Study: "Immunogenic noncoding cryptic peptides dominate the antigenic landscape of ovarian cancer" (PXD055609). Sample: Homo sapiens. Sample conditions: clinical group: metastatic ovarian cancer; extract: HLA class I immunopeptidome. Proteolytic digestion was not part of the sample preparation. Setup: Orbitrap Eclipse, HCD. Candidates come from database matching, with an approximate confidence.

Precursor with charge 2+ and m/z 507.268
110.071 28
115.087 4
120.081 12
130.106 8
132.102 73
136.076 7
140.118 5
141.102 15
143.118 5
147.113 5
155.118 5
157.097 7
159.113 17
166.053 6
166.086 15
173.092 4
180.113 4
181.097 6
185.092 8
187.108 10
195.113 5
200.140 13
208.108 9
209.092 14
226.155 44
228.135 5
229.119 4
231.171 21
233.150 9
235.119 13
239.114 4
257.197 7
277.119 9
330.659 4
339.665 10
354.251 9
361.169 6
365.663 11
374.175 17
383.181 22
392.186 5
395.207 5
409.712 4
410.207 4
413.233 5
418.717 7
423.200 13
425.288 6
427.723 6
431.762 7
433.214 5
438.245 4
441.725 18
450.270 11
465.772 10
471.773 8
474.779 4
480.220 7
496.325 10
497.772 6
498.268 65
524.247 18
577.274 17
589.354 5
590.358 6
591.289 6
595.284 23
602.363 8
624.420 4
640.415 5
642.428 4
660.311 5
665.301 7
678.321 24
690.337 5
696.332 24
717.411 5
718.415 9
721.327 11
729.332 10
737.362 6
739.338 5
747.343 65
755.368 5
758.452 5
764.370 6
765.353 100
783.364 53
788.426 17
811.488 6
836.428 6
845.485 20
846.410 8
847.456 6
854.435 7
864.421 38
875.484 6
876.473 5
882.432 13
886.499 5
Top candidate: SPTHTATSVL
Confidence: 0.99
Modified residues: none
Chemical formula: C43H72N12O16
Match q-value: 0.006
Protein: Transmembrane protein 131 (TMEM131, Q92545)
Precursor neutral mass: 1012.521 Da
Stretches of unproven order: S1-P2, T3-H4
Ions assigned: 765.353 = b8-H2O | 132.102 = y1 | 783.364 = b8 | 864.421 = b9-H2O | 110.071 = imm(H) | 678.321 = b7-H2O | 696.332 = b7 | 595.284 = b6 | 383.181 = b8-H2O^2 | 231.171 = y2 | 524.247 = b5 | 159.113 = int(SV-CO) | 577.274 = b6-H2O | 423.200 = b4 | 882.432 = b9 | 339.665 = b7-H2O^2 | 187.108 = int(SV) | 185.092 = b2 | 854.435 = a9 | 157.097 = a2 | 395.207 = a4 | 755.368 = a8 | 392.186 = b8^2 | 239.114 = int(TH) | 173.092 = int(TA)